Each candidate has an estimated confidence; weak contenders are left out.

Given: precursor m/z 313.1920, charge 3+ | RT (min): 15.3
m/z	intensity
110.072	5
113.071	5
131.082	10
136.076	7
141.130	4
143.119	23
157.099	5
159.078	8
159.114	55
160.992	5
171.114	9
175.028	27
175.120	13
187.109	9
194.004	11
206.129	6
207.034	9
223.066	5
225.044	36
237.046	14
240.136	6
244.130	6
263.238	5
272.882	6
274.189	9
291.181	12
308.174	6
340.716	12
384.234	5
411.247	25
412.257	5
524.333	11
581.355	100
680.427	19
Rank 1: VASVGIHVR - 99%
Mods: none; Precursor error: +3.9 ppm; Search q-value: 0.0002; From protein: Octanoyltransferase, mitochondrial (LIP2, Q06005); Protein positions: 239-247; Organism: Saccharomyces cerevisiae; Residues whose order the peaks leave open: V1-A2
Fragment annotation:
110.072 → imm(H)
131.082 → AS-CO internal
143.119 → a2
157.099 → VG internal
159.078 → AS internal
159.114 → SV-CO internal
171.114 → b2
175.120 → y1
187.109 → SV internal
206.129 → y3++
240.136 → b3-H2O
244.130 → SVG internal
274.189 → y2
291.181 → y5++
308.174 → GIH internal
340.716 → y6++
384.234 → y7++
411.247 → y3
524.333 → y4
581.355 → y5
680.427 → y6

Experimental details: Organism of origin: Saccharomyces cerevisiae. Experimental condition: material: mitochondria; genotype: fmp40 deletion; method: Orbitrap Exploris 480, DDA positive mode. The proteins underwent trypsin digestion. The method of fragmentation was HCD.